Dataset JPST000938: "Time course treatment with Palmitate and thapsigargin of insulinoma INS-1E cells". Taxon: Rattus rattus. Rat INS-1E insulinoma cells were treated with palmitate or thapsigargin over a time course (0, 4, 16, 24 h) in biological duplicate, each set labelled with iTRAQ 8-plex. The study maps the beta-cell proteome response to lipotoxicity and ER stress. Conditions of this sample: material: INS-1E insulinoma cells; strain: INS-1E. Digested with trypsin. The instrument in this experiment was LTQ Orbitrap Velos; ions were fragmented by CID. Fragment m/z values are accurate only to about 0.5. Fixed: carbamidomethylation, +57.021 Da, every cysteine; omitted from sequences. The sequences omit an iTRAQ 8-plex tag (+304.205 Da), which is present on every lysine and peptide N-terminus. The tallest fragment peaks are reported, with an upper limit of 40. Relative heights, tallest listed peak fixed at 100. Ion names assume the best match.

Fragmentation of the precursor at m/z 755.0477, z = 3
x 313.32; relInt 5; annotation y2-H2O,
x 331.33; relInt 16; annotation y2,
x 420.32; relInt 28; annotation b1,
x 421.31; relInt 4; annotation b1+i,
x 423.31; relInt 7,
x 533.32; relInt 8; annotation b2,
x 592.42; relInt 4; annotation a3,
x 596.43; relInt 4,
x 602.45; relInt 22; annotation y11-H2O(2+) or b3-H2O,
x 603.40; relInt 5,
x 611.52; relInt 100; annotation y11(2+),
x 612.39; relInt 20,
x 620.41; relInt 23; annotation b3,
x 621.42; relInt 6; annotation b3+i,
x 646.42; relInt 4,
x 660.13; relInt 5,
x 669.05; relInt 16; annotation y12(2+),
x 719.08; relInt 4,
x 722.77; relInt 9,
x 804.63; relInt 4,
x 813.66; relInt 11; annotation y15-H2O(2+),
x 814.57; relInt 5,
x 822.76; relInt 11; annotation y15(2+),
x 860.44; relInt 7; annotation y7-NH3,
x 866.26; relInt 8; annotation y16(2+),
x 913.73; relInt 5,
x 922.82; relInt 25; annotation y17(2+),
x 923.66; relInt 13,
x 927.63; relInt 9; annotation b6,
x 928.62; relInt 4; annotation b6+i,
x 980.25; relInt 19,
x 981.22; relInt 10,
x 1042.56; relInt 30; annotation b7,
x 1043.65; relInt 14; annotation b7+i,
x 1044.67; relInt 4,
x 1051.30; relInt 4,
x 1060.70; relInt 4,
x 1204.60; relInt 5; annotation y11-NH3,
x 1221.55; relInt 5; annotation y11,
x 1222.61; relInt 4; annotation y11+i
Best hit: DLSPPLN(deam)GSTVSCSPDRR - probable, 90%
Mods: deamidation on N7
Elemental formula: C86[13C]7H155N28[15N]O34S
Precursor mass error: -0.2 ppm
Intensity explained: 75%
Bonds covered: 6 of 17